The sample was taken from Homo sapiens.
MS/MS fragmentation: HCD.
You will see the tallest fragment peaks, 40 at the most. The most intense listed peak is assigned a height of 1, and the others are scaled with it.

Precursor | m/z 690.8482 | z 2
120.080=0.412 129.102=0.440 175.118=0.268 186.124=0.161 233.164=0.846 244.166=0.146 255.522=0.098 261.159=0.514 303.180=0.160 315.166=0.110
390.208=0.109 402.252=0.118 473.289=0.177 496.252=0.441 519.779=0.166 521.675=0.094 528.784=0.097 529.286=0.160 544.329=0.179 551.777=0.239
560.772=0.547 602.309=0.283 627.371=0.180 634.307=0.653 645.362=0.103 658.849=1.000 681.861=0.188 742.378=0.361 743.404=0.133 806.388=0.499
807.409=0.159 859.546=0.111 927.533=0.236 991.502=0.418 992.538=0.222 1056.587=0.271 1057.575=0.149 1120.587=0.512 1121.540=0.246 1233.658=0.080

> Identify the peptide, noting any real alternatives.
LFEGKDM[Oxidation]AAVQR, probability 99%

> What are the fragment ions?
  120.080 imm F
  175.118 y1+
  186.124 int(GK)
  233.164 a2+
  261.159 b2+
  303.180 y2+
  315.166 int(EGK)
  390.208 b3+
  402.252 y3+
  473.289 y4+
  496.252 y9++
  544.329 y5+
  551.777 y10-H2O++
  560.772 y10++
  602.309 y11-CH4SO++
  634.307 y11++
  681.861 precursor-H2O++
  806.388 y7+
  991.502 y9+

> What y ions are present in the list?
y1, y2, y3, y4, y5, y7, y9, y10 and y11.

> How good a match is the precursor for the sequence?
Calc. m/z 690.8506, error -3.5 ppm.